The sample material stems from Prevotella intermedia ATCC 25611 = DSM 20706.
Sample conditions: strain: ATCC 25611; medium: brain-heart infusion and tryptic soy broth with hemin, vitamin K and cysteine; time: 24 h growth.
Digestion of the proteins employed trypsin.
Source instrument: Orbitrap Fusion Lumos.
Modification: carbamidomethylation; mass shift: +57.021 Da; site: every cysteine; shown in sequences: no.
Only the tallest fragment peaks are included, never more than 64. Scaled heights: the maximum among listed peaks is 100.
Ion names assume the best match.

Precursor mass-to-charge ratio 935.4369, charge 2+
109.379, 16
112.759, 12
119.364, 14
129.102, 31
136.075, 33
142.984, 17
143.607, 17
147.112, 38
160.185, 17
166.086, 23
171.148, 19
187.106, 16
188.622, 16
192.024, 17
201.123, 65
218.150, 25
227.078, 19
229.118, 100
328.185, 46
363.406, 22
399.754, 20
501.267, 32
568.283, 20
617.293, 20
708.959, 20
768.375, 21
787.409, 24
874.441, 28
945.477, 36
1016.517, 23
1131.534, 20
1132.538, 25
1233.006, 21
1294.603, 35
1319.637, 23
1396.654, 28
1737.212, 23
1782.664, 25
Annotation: y1-H2O 129.10 | immonium Y 136.08 | y1 147.11 | a2 201.12 | y2 218.15 | b2 229.12 | b3 328.19 | y6 787.41 | y7 874.44 | y8 945.48 | y9 1016.52 | y10 1131.53 | y10 isotope 1132.54 | y11 1294.60
Shortlist:
* DIVM[Oxidation]TYDAASHTW[Dioxidation]IAK (fairly confident)
Modified residues: oxidation on M4 and dioxidation on W13 | Precursor mass error: -1.2 ppm | Explained intensity: 52% | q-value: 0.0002 | Precursor neutral mass: 1868.859 Da | Order taken from the database: D1-I2, M4-T5, H11-I14